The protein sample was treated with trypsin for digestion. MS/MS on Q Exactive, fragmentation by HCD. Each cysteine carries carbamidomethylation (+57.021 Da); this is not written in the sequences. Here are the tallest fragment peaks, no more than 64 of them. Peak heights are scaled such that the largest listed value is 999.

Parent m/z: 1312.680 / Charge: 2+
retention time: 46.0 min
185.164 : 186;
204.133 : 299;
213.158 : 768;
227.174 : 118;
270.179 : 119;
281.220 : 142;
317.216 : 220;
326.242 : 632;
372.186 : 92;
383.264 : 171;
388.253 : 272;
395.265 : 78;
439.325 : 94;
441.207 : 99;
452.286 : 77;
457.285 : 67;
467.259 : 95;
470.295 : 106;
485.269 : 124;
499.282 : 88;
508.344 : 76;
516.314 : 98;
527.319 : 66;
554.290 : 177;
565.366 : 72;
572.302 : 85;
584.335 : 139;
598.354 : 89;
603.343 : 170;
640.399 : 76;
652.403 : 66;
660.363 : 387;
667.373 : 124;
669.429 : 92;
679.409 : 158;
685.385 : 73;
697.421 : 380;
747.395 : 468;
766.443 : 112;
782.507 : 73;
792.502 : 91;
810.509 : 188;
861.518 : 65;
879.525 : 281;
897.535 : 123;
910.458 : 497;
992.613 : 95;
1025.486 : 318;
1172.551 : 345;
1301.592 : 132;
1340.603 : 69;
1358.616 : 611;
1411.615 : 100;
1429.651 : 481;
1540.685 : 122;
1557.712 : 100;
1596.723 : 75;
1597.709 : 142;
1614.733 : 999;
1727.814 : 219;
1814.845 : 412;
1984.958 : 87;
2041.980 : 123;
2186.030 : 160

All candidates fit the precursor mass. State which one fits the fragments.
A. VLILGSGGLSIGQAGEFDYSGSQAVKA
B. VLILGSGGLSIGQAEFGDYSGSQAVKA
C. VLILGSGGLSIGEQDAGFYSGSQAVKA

Selected: A, VLILGSGGLSIGQAGEFDYSGSQAVKA.

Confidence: near certain, 99%
Fragment annotation:
317.216	y3+
388.253	y4+
516.314	y5+
603.343	y6+
660.363	y7+
747.395	y8+
910.458	y9+
1025.486	y10+
1172.551	y11+
1301.592	y12+
1358.616	y13+
1429.651	y14+
1557.712	y15+
1614.733	y16+
1727.814	y17+
1814.845	y18+
1984.958	y20+
2041.980	y21+
2186.030	y23+
213.158	b2+
326.242	b3+
439.325	b4+
640.399	b7+
697.421	b8+
810.509	b9+
897.535	b10+
499.282	y5-NH3+
1340.603	y13-H2O+
1540.685	y15-NH3+
1596.723	y16-H2O+
1597.709	y16-NH3+
565.366	b6-H2O+
679.409	b8-H2O+
879.525	b10-H2O+
992.613	b11-H2O+
185.164	a2+
669.429	a8+
782.507	a9+
227.174	int(LI)